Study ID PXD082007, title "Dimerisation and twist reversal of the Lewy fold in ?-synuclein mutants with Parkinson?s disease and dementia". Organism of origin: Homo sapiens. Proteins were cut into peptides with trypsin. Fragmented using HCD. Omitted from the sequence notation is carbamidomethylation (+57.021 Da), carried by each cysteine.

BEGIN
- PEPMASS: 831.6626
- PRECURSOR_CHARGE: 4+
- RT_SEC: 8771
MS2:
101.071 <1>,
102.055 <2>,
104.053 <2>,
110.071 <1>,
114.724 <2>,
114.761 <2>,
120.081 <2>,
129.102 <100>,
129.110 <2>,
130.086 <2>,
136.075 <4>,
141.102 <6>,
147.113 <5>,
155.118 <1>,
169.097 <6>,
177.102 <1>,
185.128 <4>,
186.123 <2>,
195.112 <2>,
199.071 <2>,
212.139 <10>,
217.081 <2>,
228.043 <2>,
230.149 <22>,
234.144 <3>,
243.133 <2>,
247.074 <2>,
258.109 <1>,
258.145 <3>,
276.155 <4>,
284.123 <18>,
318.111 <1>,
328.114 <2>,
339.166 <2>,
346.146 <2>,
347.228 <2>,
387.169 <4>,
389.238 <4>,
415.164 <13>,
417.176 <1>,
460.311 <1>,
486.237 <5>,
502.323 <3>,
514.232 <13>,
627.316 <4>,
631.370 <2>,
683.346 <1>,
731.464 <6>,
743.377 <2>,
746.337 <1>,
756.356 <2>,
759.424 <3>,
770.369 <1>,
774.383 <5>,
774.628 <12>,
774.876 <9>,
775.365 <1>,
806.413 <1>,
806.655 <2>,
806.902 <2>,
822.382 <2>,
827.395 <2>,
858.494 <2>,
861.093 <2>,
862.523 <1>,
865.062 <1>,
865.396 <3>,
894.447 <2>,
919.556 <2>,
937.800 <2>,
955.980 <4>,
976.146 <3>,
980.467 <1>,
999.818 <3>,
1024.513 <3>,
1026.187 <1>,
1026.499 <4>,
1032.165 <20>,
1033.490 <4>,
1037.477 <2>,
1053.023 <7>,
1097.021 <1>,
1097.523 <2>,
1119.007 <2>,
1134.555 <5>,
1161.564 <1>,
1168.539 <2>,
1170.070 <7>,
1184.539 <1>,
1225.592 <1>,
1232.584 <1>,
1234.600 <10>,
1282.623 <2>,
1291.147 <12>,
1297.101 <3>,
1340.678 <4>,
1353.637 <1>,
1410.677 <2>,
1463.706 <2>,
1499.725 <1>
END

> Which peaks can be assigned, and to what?
101.07 (imm. Q), 102.06 (imm. E), 104.05 (imm. M), 110.07 (imm. H), 120.08 (imm. F), 129.10 (y1-H2O+), 130.09 (y1-NH3+), 136.08 (imm. Y), 147.11 (y1+), 212.14 (b2-H2O+), 230.15 (b2+), 258.15 (y2-H2O+), 276.16 (y2+), 284.12 (int(PAD)), 318.11 (int(ADM)), 346.15 (int(DMV)), 389.24 (y3+), 415.16 (int(PADM)), 502.32 (y4+), 514.23 (int(PADMV)), 627.32 (int(PADMVI)), 631.37 (y5+), 683.35 (y17+++), 743.38 (b7+), 759.42 (y6+), 774.38 (y27++++), 774.63 (y27++++ iso1), 774.88 (y27++++ iso2), 858.49 (y7+), 861.09 (y22+++), 937.80 (y24+++), 955.98 (y16++), 976.15 (y25+++), 999.82 (y26+++), 1024.51 (y17++), 1032.17 (y27+++), 1053.02 (y18++), 1134.56 (y19++), 1161.56 (y20-NH3++), 1170.07 (y20++), 1225.59 (y21-H2O++), 1234.60 (y21++), 1282.62 (y22-NH3++), 1291.15 (y22++), 1340.68 (y23++), 1463.71 (y25++)

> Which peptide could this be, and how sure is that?
TKPADMVIEAYGHGQRTFGENYVQELLEK, very strong, 99%